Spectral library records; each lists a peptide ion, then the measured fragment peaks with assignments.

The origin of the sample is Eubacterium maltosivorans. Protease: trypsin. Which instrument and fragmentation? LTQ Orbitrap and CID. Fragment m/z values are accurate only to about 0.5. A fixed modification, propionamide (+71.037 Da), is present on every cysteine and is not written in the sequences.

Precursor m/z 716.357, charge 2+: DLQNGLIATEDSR
678.45 / 100.0 = y6
707.20 / 50.1 = p-H2O++
791.65 / 33.2 = y7
754.59 / 32.6 = b7
961.49 / 30.7 = y9
666.35 / 26.0
736.95 / 24.4
673.31 / 23.9
680.04 / 23.5
1045.50 / 21.9
699.01 / 20.8
701.85 / 20.2
697.69 / 17.6
660.54 / 17.3
641.11 / 17.1
704.56 / 15.3
629.01 / 15.0
626.15 / 14.7
703.70 / 14.5
624.63 / 14.2
594.67 / 14.0
693.15 / 13.6
865.88 / 12.9
1075.43 / 12.7 = y10
890.96 / 12.0
931.03 / 11.9
702.86 / 11.7
945.49 / 11.7
645.07 / 11.2
694.97 / 11.0
558.04 / 10.7
694.31 / 10.5
643.53 / 10.3
1074.36 / 10.2
542.00 / 9.1
607.43 / 9.1 = y5
511.31 / 9.0 = b5-NH3
962.95 / 8.3
688.29 / 8.0
611.13 / 7.9
593.94 / 7.8
808.30 / 7.8
670.87 / 7.6
752.47 / 7.5
1263.26 / 7.3
871.56 / 7.1
790.88 / 7.1
756.62 / 7.0
499.16 / 6.6
954.13 / 6.6
1273.52 / 6.5
417.15 / 6.5
904.53 / 6.5 = y8
1203.19 / 5.9
816.74 / 5.8
770.97 / 5.8
926.39 / 5.7
1028.37 / 5.6
562.36 / 5.6
615.35 / 5.6
1016.04 / 5.6
748.72 / 5.6
825.08 / 5.5
377.10 / 5.5 = y3
731.85 / 5.3
496.35 / 5.3
644.18 / 5.3
1345.76 / 5.1
734.48 / 5.1
655.91 / 5.0
258.08 / 5.0
749.59 / 5.0
612.03 / 4.9
689.51 / 4.9
601.03 / 4.9
962.11 / 4.9
690.56 / 4.9
708.15 / 4.9
1119.41 / 4.8
724.44 / 4.7
357.48 / 4.7
602.47 / 4.7
593.29 / 4.7
330.99 / 4.6
657.06 / 4.6
544.71 / 4.6
313.01 / 4.5
551.02 / 4.4
908.24 / 4.3
897.18 / 4.3
422.69 / 4.3
471.40 / 4.3 = b4
363.45 / 4.1
997.53 / 3.9
672.52 / 3.9
638.12 / 3.9
478.21 / 3.9
577.58 / 3.8
989.47 / 3.8
649.23 / 3.8
Posterior probability: 99%

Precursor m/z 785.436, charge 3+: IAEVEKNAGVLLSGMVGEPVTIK
899.54 / 100.0 = b18++
883.80 / 76.2
806.25 / 64.0
776.22 / 56.6
835.10 / 53.0 = b17++
840.77 / 51.2
1104.62 / 51.2 = b22++
1224.55 / 49.2
997.73 / 46.1 = b20++
804.39 / 40.3
756.35 / 38.3
926.00 / 38.2
959.94 / 35.3
1047.66 / 34.4
685.89 / 31.7
912.90 / 31.1
686.68 / 30.3
743.58 / 30.3 = y7
700.62 / 30.1
933.03 / 28.9
973.67 / 28.7 = y9
1213.55 / 28.6
678.81 / 28.2
843.64 / 27.5
758.34 / 26.8
998.47 / 26.5
1048.45 / 25.4
754.17 / 24.3
845.08 / 23.6
817.70 / 23.0
1095.38 / 22.9
739.62 / 22.9
820.53 / 22.3
837.83 / 22.1
773.72 / 21.8
911.22 / 21.8
765.15 / 21.0
627.13 / 20.5
1062.58 / 20.4
557.56 / 20.4 = y5
910.21 / 20.4
767.90 / 19.9
1397.75 / 19.8
556.27 / 19.7
607.48 / 19.5
762.85 / 19.0
751.52 / 18.1
1035.47 / 17.8
1133.61 / 17.7
1114.47 / 17.5
807.32 / 17.5
741.26 / 17.2
768.82 / 17.2
588.52 / 16.9
1041.50 / 16.3
1037.75 / 15.7
1032.37 / 15.7
1077.43 / 15.5
964.22 / 15.4
983.65 / 15.4
726.61 / 15.1
1040.36 / 15.0
805.23 / 14.9
797.39 / 14.8
936.46 / 14.8
724.04 / 14.7
1013.28 / 14.4
1238.65 / 14.3
725.32 / 13.7
774.98 / 13.7
947.52 / 13.6
1222.68 / 13.5
733.84 / 13.4
767.01 / 13.3
695.86 / 13.2
672.94 / 13.1
642.52 / 13.0
682.18 / 13.0
748.95 / 13.0
754.82 / 12.9
463.90 / 12.9
616.14 / 12.9 = y12++
949.28 / 12.9
809.61 / 12.9
620.88 / 12.8
1022.64 / 12.6
1042.22 / 12.2
841.37 / 12.2
729.07 / 12.1
610.86 / 12.0
996.43 / 12.0
1343.03 / 12.0
1113.47 / 11.8
702.81 / 11.8
827.90 / 11.7
987.72 / 11.7
753.14 / 11.6
506.09 / 11.6
1134.51 / 11.5
717.77 / 11.5
Posterior probability: 90%

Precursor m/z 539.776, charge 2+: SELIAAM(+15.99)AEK
636.37 / 100.0 = y6
521.76 / 77.1
749.42 / 55.9 = y7
505.84 / 53.1
530.10 / 48.4
862.45 / 37.6 = y8
494.66 / 34.1
522.86 / 33.8
530.91 / 33.4
330.14 / 31.1 = b3
217.05 / 28.9 = b2
520.83 / 26.0
442.59 / 23.8
496.35 / 22.3 = y9++ or b5-H2O
468.73 / 19.1
527.21 / 17.8
533.59 / 17.5
492.39 / 16.8
742.84 / 16.5
523.81 / 16.3
736.00 / 15.8
514.26 / 15.1 = b5
513.05 / 14.4
476.71 / 14.1
283.22 / 14.0 = y5++
473.69 / 14.0
528.05 / 13.1
678.49 / 13.0
224.05 / 12.4
615.20 / 12.4
347.29 / 12.1 = y3
459.26 / 12.1
677.64 / 11.9
506.98 / 11.6
686.59 / 10.9
555.82 / 10.9
281.99 / 10.7
503.80 / 10.6
564.86 / 10.4
519.19 / 10.2
637.44 / 10.2 = y6 isotope
462.89 / 10.0
510.67 / 10.0
932.17 / 9.5
834.33 / 9.5
392.81 / 9.4
499.44 / 9.4
502.03 / 9.2
511.35 / 8.8
933.40 / 8.5
769.74 / 8.4
400.55 / 8.4
508.18 / 8.3
565.60 / 8.2
431.71 / 8.2 = y8++
284.04 / 7.9
399.88 / 7.9
947.48 / 7.9
559.04 / 7.7
684.56 / 7.6
690.17 / 7.2
437.42 / 7.2
714.77 / 7.2
470.99 / 7.1
495.48 / 7.1
787.83 / 7.0
444.13 / 7.0
414.65 / 6.9
670.37 / 6.8
863.52 / 6.8 = y8 isotope
432.58 / 6.7
460.01 / 6.7
528.84 / 6.6
188.97 / 6.5
853.83 / 6.5
626.27 / 6.4
182.03 / 6.4
422.45 / 6.3
276.43 / 6.1
605.13 / 6.0
611.54 / 5.9
402.89 / 5.7
312.08 / 5.7 = b3-H2O
258.18 / 5.7 = y2-H2O
646.51 / 5.7
627.51 / 5.6
585.24 / 5.5 = b6
464.20 / 5.5
479.20 / 5.5
746.13 / 5.3
367.59 / 5.2
737.16 / 5.2
1070.31 / 5.1
534.27 / 5.1
785.28 / 5.1 = b8-H2O
405.06 / 5.1
472.06 / 5.0
645.48 / 5.0
326.47 / 5.0
821.28 / 5.0
Posterior probability: 99%